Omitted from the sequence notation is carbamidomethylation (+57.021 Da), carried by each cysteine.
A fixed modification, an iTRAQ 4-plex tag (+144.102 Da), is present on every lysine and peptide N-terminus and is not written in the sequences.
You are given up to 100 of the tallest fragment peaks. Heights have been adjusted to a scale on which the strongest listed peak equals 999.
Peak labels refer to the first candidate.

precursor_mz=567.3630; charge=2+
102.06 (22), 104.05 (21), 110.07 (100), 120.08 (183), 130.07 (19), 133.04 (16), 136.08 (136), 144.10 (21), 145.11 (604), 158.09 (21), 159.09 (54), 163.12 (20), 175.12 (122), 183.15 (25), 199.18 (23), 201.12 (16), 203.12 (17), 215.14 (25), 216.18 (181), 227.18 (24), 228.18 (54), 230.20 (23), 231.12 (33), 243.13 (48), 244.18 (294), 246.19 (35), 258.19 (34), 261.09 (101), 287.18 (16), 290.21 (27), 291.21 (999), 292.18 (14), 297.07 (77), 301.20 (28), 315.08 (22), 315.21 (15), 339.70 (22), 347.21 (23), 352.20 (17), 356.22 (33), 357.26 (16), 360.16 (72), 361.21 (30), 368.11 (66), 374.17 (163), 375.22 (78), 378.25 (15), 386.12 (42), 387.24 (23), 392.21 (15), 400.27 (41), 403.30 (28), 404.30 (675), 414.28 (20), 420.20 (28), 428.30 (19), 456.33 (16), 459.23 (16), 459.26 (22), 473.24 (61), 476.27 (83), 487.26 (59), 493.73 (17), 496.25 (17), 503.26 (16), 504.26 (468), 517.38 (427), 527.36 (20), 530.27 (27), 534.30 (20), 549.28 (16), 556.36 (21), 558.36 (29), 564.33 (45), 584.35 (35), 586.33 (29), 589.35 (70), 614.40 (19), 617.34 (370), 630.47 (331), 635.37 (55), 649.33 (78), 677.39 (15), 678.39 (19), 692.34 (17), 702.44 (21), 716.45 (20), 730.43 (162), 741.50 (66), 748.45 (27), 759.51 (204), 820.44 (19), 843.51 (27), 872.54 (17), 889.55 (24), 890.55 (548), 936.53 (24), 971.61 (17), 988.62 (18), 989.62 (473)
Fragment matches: y1 = 291.21; y2 = 404.30; y3 = 517.38; y4 = 630.47; y5 = 759.51; y6 = 890.55; b1 = 244.18; b2 = 375.22; b3 = 504.26; b4 = 617.34; b5 = 730.43; b6 = 843.51; y5-H2O = 741.50; y6-H2O = 872.54; a1 = 216.18; a3 = 476.27; a4 = 589.35; a5 = 702.44; precursor-H2O²⁺ = 558.36; internal LL-CO = 199.18; internal EL-CO = 215.14; internal LL = 227.18; internal EL = 243.13; internal ME = 261.09; internal ELL = 356.22; internal MEL = 374.17; internal MELL = 487.26; immonium E = 102.06; immonium M = 104.05; tag ion = 145.11
Hits:
#1 VMELLLK: 70%
#2 VMEIILK: 30%
The I/L forms fit the peaks equally well.
Precursor neutral mass: 1132.711 Da

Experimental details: The sample was prepared from Mus musculus. The sample: material: sperm; itraq mix: Cmtm4 knockout and wild type. The proteins had been digested by trypsin. The experiment used Q Exactive as its mass spectrometer.